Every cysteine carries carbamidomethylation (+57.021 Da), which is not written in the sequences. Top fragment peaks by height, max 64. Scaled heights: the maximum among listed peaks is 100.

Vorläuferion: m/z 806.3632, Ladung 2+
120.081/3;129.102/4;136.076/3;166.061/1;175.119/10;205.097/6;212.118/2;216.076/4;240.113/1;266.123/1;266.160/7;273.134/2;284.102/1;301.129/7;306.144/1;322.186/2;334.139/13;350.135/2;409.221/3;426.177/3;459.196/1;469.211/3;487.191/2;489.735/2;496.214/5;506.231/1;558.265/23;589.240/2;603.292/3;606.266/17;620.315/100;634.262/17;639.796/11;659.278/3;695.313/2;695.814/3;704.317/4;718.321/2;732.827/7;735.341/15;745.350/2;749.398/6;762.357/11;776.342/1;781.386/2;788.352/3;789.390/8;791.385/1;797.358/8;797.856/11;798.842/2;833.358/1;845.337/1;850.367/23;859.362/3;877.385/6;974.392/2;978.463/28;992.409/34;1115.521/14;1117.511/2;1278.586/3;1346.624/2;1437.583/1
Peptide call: FGEYHKDDPNSFR (confidence 99%)
Monoisotopic mass: 1610.7114 Da
Intensity explained: 87%
Protein: Protein transport protein Sec23A (Sec23a, Q01405)
Location: 557-569
Order not fixed by the main ion series: P9-N10
Fragment ions: 620.315 is y5 | 992.409 is b8 | 978.463 is y8 | 850.367 is y7 | 558.265 is y9^2 | 634.262 is b5 | 606.266 is a5 | 735.341 is y6 | 1115.521 is y9 | 334.139 is b3 | 639.796 is y10^2 | 762.357 is b6 | 797.856 is parent-NH3^2 | 175.119 is y1 | 797.358 is parent-H2O^2 | 266.160 is int(HK) | 301.129 is int(YH) | 732.827 is y12^2 | 877.385 is b7 | 205.097 is b2 | 496.214 is int(HKDD) | 704.317 is y11^2 | 603.292 is y5-NH3 | 120.081 is immonium F | 695.814 is y11-H2O^2 iso1 | 1278.586 is y10 | 409.221 is y3 | 136.076 is immonium Y | 695.313 is y11-H2O^2 | 974.392 is b8-H2O | 322.186 is y2 | 273.134 is int(YH-CO) | 487.191 is int(GEYH) | 350.135 is int(GEY) | 718.321 is y6-NH3 | 489.735 is y8^2 | 306.144 is a3 | 506.231 is y4-NH3

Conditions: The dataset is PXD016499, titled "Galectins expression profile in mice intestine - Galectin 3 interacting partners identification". Organism: Mus musculus. Sample conditions: strain: C57BL/6; material: jejunum enterocytes. Proteolysis was carried out with trypsin. Tandem mass spectra were obtained by HCD.